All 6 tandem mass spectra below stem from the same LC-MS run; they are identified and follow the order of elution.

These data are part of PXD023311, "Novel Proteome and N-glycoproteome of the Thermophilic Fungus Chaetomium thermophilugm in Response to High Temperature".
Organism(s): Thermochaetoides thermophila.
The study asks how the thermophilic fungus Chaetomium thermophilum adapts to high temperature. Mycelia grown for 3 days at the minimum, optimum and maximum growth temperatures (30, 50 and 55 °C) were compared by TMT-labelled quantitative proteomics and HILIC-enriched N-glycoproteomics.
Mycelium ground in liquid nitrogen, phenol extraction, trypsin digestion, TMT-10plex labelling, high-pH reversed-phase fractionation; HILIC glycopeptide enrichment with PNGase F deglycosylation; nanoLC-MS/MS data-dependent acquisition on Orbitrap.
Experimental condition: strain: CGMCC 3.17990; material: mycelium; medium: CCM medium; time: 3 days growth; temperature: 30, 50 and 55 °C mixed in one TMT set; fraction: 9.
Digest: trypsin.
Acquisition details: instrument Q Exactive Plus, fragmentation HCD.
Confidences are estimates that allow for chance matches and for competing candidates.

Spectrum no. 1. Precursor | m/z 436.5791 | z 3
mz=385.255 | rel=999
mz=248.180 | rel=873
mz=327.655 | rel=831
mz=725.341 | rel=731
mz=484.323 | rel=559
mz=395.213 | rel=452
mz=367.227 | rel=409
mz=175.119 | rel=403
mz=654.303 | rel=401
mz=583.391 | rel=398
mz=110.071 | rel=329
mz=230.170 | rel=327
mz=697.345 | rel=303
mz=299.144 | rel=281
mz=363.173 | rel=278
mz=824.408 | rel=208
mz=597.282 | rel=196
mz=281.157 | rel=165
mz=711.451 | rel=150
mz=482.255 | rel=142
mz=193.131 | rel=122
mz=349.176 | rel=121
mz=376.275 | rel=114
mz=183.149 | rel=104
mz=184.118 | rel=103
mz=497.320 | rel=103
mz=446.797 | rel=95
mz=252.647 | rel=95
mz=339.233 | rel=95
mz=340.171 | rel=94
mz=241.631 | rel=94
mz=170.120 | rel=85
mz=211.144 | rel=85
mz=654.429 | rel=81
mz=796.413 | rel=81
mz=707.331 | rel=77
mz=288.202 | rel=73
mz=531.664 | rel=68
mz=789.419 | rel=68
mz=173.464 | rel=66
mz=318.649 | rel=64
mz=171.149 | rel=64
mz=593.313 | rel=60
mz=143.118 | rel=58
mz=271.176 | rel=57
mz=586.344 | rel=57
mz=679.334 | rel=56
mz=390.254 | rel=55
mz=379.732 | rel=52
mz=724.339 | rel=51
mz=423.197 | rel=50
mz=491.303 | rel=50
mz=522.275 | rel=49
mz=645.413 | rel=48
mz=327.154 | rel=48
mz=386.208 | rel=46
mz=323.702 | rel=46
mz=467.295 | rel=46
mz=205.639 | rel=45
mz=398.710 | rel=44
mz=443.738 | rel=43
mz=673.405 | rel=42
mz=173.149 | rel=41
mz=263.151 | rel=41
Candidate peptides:
1. [TMT6plex]-HDN[Deamidated]GAVVPLR, probability 99%
Theoretical neutral mass: 1306.7196 Da; Precursor error: -3.2 ppm; Protein: S-adenosylmethionine synthase (CTHT_0009260, G0S098)
Assignments:
110.071: immonium H
175.119: y1
183.149: internal PL-28
184.118: b1(2+)
193.131: y3(2+)
211.144: internal PL
230.170: intact tag
241.631: b2(2+)
271.176: y2-17
288.202: y2
299.144: b3(2+)
318.649: b4-18(2+)
327.655: b4(2+)
339.233: a1
363.173: b5(2+)
367.227: b1
385.255: y3
467.295: y4-17
482.255: b2
484.323: y4
583.391: y5
597.282: b3
654.303: b4
654.429: y6
697.345: a5
707.331: b5-18
711.451: y7
725.341: b5
796.413: a6
824.408: b6

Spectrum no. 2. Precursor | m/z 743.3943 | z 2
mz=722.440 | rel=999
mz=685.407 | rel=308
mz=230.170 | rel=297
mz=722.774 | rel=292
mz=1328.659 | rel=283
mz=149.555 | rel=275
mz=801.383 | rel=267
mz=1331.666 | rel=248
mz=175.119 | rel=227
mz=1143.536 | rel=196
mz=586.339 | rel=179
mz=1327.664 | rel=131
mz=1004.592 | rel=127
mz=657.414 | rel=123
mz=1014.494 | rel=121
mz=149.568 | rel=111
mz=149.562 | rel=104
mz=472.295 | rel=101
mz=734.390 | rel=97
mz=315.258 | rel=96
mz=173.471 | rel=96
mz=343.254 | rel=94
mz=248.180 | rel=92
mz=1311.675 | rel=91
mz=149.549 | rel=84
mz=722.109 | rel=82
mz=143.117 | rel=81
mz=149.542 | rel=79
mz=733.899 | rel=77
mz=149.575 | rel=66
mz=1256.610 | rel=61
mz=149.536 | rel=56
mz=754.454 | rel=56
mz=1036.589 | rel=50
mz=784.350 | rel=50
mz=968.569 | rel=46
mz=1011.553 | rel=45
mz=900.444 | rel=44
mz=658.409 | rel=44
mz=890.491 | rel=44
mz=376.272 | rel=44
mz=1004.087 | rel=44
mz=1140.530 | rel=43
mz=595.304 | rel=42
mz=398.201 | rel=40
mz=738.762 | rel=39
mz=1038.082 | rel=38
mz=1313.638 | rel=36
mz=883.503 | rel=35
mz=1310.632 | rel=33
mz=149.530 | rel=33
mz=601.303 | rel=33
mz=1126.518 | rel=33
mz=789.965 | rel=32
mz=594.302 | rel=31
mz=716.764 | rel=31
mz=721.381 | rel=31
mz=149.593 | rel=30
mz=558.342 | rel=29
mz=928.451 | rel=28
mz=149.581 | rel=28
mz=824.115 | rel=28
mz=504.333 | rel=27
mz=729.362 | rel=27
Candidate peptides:
1. [TMT6plex]-IENVPTQANDR, probability 99%
Theoretical neutral mass: 1484.7786 Da; Precursor error: -3.1 ppm; Protein: Peptidyl-prolyl cis-trans isomerase (CTHT_0027920, G0S7F1)
Assignments:
175.119: y1
230.170: intact tag
315.258: a1
343.254: b1
398.201: internal PTQA
472.295: b2
558.342: a3
586.339: b3
657.414: a4
685.407: b4
734.390: precursor-18(2+)
784.350: y7-17
801.383: y7
883.503: b6
900.444: y8
1014.494: y9
1126.518: y10-17
1143.536: y10
1311.675: b10

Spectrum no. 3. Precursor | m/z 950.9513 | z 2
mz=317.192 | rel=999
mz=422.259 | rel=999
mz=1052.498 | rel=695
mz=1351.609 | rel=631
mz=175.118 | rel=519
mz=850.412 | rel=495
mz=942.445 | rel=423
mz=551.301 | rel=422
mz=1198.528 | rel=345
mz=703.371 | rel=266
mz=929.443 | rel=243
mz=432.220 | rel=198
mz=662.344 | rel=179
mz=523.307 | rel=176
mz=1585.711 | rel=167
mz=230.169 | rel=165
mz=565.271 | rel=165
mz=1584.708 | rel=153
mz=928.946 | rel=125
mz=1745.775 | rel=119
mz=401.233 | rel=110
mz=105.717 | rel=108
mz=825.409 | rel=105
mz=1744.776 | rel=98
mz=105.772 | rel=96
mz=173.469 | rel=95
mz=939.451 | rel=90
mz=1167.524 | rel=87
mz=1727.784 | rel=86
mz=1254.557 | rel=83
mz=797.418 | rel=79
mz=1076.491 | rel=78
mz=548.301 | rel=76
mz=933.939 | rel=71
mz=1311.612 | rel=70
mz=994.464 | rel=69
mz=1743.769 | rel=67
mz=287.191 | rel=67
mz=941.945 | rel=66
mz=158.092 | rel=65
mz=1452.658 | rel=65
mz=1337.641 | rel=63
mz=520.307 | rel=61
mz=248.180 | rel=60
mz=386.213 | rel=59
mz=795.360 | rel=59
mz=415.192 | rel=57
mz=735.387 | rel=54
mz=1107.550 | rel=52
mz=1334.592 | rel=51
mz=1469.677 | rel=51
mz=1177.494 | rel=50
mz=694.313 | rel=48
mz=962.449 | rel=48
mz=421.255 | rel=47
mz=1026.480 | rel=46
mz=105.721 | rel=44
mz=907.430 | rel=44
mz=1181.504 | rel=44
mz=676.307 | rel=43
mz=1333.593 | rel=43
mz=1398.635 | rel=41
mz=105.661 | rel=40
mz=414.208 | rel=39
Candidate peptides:
1. [TMT6plex]-GNFNYNSGDISAN[Deamidated]AAR, probability 99%
Theoretical neutral mass: 1899.8914 Da; Precursor error: -1.8 ppm; Protein: Beta-xylanase (CTHT_0050050, G0SBF1)
Assignments:
158.092: y1-17
175.118: y1
230.169: intact tag
287.191: b1
317.192: y3
401.233: b2
414.208: y4-18
415.192: y4-17
432.220: y4
520.307: a3
548.301: b3
662.344: b4
703.371: y7
825.409: b5
939.451: b6
941.945: precursor-18(2+)
942.445: precursor-17(2+)
962.449: y10
1026.480: b7
1076.491: y11
1181.504: b9-17
1198.528: b9
1311.612: b10
1398.635: b11
1452.658: b12-17
1469.677: b12
1584.708: b13
1585.711: b13 M+1

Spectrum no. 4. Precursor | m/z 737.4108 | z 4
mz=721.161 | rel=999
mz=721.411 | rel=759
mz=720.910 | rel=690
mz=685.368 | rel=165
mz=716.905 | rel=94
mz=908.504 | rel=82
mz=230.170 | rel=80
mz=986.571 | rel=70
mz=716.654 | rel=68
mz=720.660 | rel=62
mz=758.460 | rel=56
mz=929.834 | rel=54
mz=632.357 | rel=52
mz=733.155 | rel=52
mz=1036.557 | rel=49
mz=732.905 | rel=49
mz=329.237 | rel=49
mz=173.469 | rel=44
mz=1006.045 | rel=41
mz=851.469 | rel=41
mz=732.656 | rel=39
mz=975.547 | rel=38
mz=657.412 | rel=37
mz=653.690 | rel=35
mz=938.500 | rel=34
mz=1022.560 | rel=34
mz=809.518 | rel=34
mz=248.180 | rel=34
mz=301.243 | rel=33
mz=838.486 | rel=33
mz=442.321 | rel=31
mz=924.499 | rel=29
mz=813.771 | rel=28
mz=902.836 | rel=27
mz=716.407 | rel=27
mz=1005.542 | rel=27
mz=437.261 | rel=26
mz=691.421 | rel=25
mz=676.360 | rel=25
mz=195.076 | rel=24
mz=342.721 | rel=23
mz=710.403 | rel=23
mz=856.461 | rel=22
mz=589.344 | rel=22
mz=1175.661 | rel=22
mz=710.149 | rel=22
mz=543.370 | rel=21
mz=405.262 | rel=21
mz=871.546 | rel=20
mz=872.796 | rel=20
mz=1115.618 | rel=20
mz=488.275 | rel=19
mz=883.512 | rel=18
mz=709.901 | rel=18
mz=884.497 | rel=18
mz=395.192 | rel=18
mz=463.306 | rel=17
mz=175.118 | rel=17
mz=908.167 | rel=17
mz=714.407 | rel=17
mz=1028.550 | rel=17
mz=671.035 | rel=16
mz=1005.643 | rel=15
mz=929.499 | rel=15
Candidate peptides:
1. [TMT6plex]-VITNTLDENEC[Carbamidomethyl]K[TMT6plex]PVPPM[Oxidation]K[TMT6plex]R as its M+2 isotope, probability 90%
Theoretical neutral mass: 2943.6130 Da; Protein: Succinate dehydrogenase [ubiquinone] flavoprotein subunit, mitochondrial (CTHT_0057970, G0SCP6)
Assignments:
175.118: y1
230.170: intact tag
301.243: a1
329.237: b1
405.262: y5-64(2+)
437.261: y5(2+)
442.321: b2
543.370: b3
653.690: y12(3+)
657.412: b4
720.910: precursor-64(4+)
721.161: precursor-64(4+) M+1
721.411: precursor-64(4+) M+2
732.656: precursor-17(4+)
732.905: precursor-17(4+) M+1
733.155: precursor-17(4+) M+2
758.460: b5
809.518: y5-64
871.546: b6
872.796: y18(3+)
929.499: b12-18(2+)
938.500: b12(2+)
986.571: b7
1005.643: y7-64
1036.557: b14(2+)
1115.618: b8

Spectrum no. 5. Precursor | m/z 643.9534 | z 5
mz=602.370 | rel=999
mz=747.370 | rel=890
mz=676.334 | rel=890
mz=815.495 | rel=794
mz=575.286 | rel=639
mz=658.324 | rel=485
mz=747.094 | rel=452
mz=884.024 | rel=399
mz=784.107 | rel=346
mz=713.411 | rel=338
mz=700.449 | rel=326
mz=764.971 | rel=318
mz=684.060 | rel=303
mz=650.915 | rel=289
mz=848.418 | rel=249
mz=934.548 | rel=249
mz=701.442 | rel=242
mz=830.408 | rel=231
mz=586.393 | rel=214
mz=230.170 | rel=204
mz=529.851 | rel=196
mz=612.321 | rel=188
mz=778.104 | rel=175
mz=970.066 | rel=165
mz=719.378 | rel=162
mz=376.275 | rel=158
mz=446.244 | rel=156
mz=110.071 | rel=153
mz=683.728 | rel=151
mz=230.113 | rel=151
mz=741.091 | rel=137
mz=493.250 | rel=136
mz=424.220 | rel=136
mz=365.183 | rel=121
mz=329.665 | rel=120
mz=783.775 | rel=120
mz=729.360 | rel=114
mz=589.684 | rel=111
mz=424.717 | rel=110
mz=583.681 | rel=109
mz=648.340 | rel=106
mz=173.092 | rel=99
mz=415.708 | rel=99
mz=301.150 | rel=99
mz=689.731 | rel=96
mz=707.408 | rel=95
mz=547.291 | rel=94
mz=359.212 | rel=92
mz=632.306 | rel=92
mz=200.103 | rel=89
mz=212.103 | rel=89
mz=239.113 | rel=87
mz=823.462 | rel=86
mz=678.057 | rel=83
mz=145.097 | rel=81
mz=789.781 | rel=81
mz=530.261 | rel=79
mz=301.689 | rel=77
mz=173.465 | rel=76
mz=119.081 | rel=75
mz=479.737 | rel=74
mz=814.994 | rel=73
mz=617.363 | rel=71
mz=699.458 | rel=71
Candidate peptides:
1. [TMT6plex]-ESETATQTAQATHTEVEIK[TMT6plex]VPEK[TMT6plex] as its M+1 isotope, probability 98%
Theoretical neutral mass: 3213.7337 Da; Protein: Putative woronin body protein (CTHT_0014000, G0S1L2)
Assignments:
110.071: immonium H
145.097: internal TA-28
173.092: internal TA
200.103: internal AQ
212.103: internal TQ-18
230.113: internal TQ
230.170: intact tag
239.113: internal TH
301.150: internal ATQ
301.689: y3(2+)
359.212: b1
376.275: y1
446.244: b2
529.851: y5(2+)
547.291: a3
575.286: b3
586.393: y6(2+)
589.684: y11(3+)
602.370: y3
648.340: a4
650.915: y7(2+)
658.324: b4-18
676.334: b4
689.731: y14(3+)
699.458: internal VEIK[TMT6plex]
700.449: y8(2+)
701.442: y4
713.411: y15(3+)
719.378: a5
729.360: b5-18
747.094: y16(3+)
747.370: b5
764.971: y9(2+)
789.781: y17(3+)
815.495: y10(2+)
823.462: y18(3+)
830.408: b6-18
848.418: b6
884.024: y11(2+)
934.548: y12(2+)
970.066: y13(2+)

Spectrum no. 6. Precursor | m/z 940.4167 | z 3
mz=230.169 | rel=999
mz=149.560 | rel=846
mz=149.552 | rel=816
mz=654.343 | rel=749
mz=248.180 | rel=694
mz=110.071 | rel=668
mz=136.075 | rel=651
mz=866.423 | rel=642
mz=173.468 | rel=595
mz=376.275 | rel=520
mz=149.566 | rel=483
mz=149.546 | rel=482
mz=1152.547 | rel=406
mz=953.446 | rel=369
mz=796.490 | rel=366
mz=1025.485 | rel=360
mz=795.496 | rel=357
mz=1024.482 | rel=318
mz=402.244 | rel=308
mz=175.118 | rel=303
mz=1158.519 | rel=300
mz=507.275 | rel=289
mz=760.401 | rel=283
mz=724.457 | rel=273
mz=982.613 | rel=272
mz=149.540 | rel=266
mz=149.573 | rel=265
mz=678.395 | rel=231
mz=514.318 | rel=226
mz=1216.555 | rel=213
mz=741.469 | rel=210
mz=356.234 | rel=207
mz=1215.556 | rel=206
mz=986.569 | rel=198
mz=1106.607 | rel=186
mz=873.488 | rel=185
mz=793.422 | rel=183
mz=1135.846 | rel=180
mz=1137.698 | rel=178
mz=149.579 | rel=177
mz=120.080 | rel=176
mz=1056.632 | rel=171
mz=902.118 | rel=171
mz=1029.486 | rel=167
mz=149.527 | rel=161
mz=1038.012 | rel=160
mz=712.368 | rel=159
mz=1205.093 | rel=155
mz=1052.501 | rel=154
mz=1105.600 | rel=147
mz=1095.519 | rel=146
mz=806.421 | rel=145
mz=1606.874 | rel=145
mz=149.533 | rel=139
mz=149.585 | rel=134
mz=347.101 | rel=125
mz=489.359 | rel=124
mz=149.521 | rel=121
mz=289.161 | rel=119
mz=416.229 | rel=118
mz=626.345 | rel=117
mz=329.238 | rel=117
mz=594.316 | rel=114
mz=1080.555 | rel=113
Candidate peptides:
1. [TMT6plex]-NYFPDYEGGDDYGAAC[Carbamidomethyl]DYILNR as its M+2 isotope, probability 99%
Theoretical neutral mass: 2816.2227 Da; Protein: Uncharacterized protein (CTHT_0022920, G0S4I2)
Assignments:
120.080: immonium F
136.075: immonium Y
175.118: y1
230.169: intact tag
289.161: y2
347.101: internal AC[Carbamidomethyl]D
402.244: y3
507.275: b2
626.345: a3
654.343: b3
678.395: y5
793.422: y6
866.423: b5
953.446: y7
1024.482: y8
1025.485: y8 M+1
1029.486: b6
1095.519: y9
1152.547: y10
1158.519: b7
1215.556: b8
1216.555: b8 M+1